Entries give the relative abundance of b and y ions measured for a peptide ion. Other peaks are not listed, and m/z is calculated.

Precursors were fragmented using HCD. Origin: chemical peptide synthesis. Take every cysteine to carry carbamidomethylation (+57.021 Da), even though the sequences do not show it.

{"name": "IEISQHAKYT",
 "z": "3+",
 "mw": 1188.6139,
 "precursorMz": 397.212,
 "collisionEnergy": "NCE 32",
 "data": [[120.07,81.0,"y1"],[243.13,100.0,"b2"],[283.13,81.3,"y2"],[310.16,19.0,"y5++"],[374.19,4.3,"y6++"],[411.22,51.6,"y3"],[417.71,48.1,"y7++"],[443.25,3.9,"b4"],[474.25,39.0,"y8++"],[482.26,78.6,"y4"],[538.77,6.1,"y9++"],[619.32,79.0,"y5"],[747.38,5.6,"y6"],[834.41,77.5,"y7"]]}

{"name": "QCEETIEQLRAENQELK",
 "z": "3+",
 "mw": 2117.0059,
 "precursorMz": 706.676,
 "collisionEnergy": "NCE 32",
 "data": [[147.11,40.5,"y1"],[260.20,44.8,"y2"],[289.10,10.3,"b2"],[550.81,8.0,"y9++"],[614.84,30.8,"y10++"],[679.36,98.3,"y11++"],[735.90,74.0,"y12++"],[786.42,90.1,"y13++"],[850.94,63.5,"y14++"],[915.47,100.0,"y15++"],[995.48,9.3,"y16++"]]}

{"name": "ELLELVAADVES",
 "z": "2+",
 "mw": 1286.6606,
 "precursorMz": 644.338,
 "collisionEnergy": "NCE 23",
 "data": [[106.05,24.1,"y1"],[235.09,53.6,"y2"],[243.13,32.8,"b2"],[334.16,12.4,"y3"],[356.22,12.3,"b3"],[449.19,14.1,"y4"],[485.26,26.4,"b4"],[520.22,11.0,"y5"],[591.26,49.3,"y6"],[598.34,42.8,"b5"],[690.33,11.7,"y7"],[697.41,83.1,"b6"],[768.45,31.4,"b7"],[839.49,22.1,"b8"],[954.51,100.0,"b9"],[1045.54,13.1,"y10"],[1053.58,34.6,"b10"]]}

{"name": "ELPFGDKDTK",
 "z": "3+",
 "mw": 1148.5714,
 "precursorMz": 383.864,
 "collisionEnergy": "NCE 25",
 "data": [[147.11,3.2,"y1"],[243.13,2.5,"b2"],[246.14,0.8,"y4++"],[248.16,34.9,"y2"],[303.66,0.5,"y5++"],[332.17,8.2,"y6++"],[363.19,1.9,"y3"],[405.70,14.3,"y7++"],[454.23,100.0,"y8++"],[491.28,3.3,"y4"],[510.77,1.2,"y9++"],[606.31,1.0,"y5"],[663.33,16.5,"y6"],[810.40,12.8,"y7"]]}

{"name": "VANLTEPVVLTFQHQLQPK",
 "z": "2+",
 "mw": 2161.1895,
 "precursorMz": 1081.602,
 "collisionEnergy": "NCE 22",
 "data": [[244.17,30.6,"y2"],[285.16,12.1,"b3"],[372.22,10.5,"y3"],[398.24,7.7,"b4"],[499.29,11.0,"b5"],[613.37,4.1,"y5"],[628.33,37.7,"b6"],[725.38,4.1,"b7"],[750.43,11.1,"y6"],[767.94,32.4,"y13++"],[824.45,4.9,"b8"],[832.46,14.5,"y14++"],[878.48,6.1,"y7"],[882.99,13.8,"y15++"],[923.52,12.8,"b9"],[939.53,6.8,"y16++"],[960.02,9.3,"b17++"],[996.55,14.2,"y17++"],[1025.55,13.5,"y8"],[1032.07,3.5,"y18++"],[1036.60,6.6,"b10"],[1126.60,21.5,"y9"],[1137.65,4.3,"b11"],[1239.68,25.4,"y10"],[1338.75,14.8,"y11"],[1437.82,3.8,"y12"],[1534.87,100.0,"y13"],[1663.92,15.8,"y14"],[1764.96,12.5,"y15"],[1790.98,5.7,"b16"],[1919.04,10.9,"b17"]]}

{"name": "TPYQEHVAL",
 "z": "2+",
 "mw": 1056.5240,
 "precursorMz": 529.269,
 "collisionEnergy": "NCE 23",
 "data": [[132.10,6.1,"y1"],[199.11,11.5,"b2"],[203.14,21.8,"y2"],[302.21,4.6,"y3"],[362.17,4.1,"b3"],[378.67,22.0,"b6++"],[428.20,58.8,"b7++"],[430.22,20.0,"y7++"],[439.27,2.5,"y4"],[463.72,100.0,"b8++"],[478.75,56.0,"y8++"],[490.23,3.6,"b4"],[568.31,6.0,"y5"],[619.27,2.6,"b5"],[696.37,7.3,"y6"],[756.33,28.5,"b6"],[855.40,18.9,"b7"],[859.43,19.5,"y7"],[926.44,4.2,"b8"],[956.48,3.9,"y8"]]}

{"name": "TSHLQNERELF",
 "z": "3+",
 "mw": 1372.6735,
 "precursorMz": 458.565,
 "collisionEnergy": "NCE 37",
 "data": [[166.09,100.0,"y1"],[189.09,7.0,"b2"],[220.12,5.2,"b4++"],[326.15,69.8,"b3"],[439.23,20.2,"b4"],[483.74,30.0,"b8++"],[548.26,25.8,"b9++"],[564.31,24.6,"y4"],[567.29,9.4,"b5"],[593.30,3.8,"y9++"],[693.36,17.4,"y5"],[807.40,21.0,"y6"],[935.46,4.3,"y7"],[1048.54,8.7,"y8"],[1095.52,2.8,"b9"]]}

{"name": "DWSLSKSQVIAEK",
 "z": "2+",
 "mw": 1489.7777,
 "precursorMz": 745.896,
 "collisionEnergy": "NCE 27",
 "data": [[147.11,30.4,"y1"],[276.16,23.4,"y2"],[302.11,42.2,"b2"],[347.19,62.8,"y3"],[389.15,40.3,"b3"],[460.28,25.9,"y4"],[466.73,2.0,"b8++"],[495.28,7.2,"y9++"],[502.23,6.8,"b4"],[516.26,5.8,"b9++"],[551.83,16.6,"y10++"],[559.34,8.9,"y5"],[572.80,2.9,"b10++"],[589.26,12.4,"b5"],[595.34,96.5,"y11++"],[608.32,3.2,"b11++"],[687.40,8.0,"y6"],[688.38,100.0,"y12++"],[717.36,2.6,"b6"],[774.44,59.3,"y7"],[804.39,6.5,"b7"],[902.53,33.7,"y8"],[932.45,7.7,"b8"],[989.56,94.7,"y9"],[1031.52,26.5,"b9"],[1102.65,27.1,"y10"],[1144.60,19.3,"b10"],[1189.68,42.1,"y11"],[1215.64,11.3,"b11"],[1344.68,12.3,"b12"]]}

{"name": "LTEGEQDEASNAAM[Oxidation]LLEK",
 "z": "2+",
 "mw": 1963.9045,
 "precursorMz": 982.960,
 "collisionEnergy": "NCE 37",
 "data": [[147.11,77.0,"y1"],[215.14,83.1,"b2"],[276.16,95.2,"y2"],[389.24,87.8,"y3"],[502.32,100.0,"y4"],[530.25,12.5,"b5"],[649.36,52.8,"y5"],[720.40,68.5,"y6"],[791.43,44.2,"y7"],[905.48,18.6,"y8"],[992.51,57.4,"y9"],[1063.55,58.2,"y10"],[1307.61,17.3,"y12"]]}

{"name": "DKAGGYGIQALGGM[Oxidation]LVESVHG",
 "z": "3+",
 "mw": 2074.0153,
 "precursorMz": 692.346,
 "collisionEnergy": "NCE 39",
 "data": [[200.10,5.6,"y4++"],[213.10,100.0,"y2"],[244.13,9.4,"b2"],[312.17,10.5,"y3"],[315.17,5.0,"b3"],[372.19,4.5,"b4"],[399.20,19.9,"y4"],[445.72,3.0,"b9++"],[481.24,3.1,"b10++"],[528.24,22.7,"y5"],[592.27,5.9,"b6"],[627.31,19.2,"y6"],[649.29,34.3,"b7"],[657.33,2.8,"y13++"],[740.39,11.5,"y7"],[742.38,2.2,"y15++"],[762.38,20.2,"b8"],[890.44,9.2,"b9"],[961.47,8.8,"b10"],[1001.47,7.9,"y10"]]}

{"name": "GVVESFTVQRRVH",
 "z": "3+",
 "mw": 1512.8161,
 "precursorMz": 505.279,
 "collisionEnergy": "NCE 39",
 "data": [[156.08,41.4,"y1"],[157.10,50.1,"b2"],[255.15,6.7,"y2"],[256.17,10.3,"b3"],[385.21,1.2,"b4"],[397.74,3.8,"y6++"],[411.25,8.9,"y3"],[448.26,9.3,"y7++"],[521.80,13.6,"y8++"],[552.30,31.1,"b10++"],[565.31,92.2,"y9++"],[567.35,1.8,"y4"],[629.84,100.0,"y10++"],[630.35,66.8,"b11++"],[679.37,93.5,"y11++"],[679.88,54.4,"b12++"],[695.41,2.5,"y5"],[794.47,1.5,"y6"]]}

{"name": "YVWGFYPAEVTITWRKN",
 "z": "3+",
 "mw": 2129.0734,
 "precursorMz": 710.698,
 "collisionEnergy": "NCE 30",
 "data": [[133.06,4.6,"y1"],[261.16,4.6,"y2"],[263.14,38.7,"b2"],[352.70,2.2,"y5++"],[409.24,2.1,"y6++"],[417.26,4.8,"y3"],[449.22,3.1,"b3"],[459.76,2.3,"y7++"],[506.24,10.2,"b4"],[509.30,3.6,"y8++"],[573.82,5.1,"y9++"],[603.34,11.1,"y4"],[609.34,3.6,"y10++"],[653.31,3.0,"b5"],[657.86,100.0,"y11++"],[704.38,28.7,"y5"],[739.39,53.5,"y12++"],[812.93,18.4,"y13++"],[817.47,10.6,"y6"],[841.44,52.3,"y14++"],[918.52,30.6,"y7"],[934.48,59.0,"y15++"],[935.47,34.9,"b15++"],[1017.58,12.9,"y8"],[1146.63,7.3,"y9"],[1217.66,5.8,"y10"],[1314.72,47.1,"y11"]]}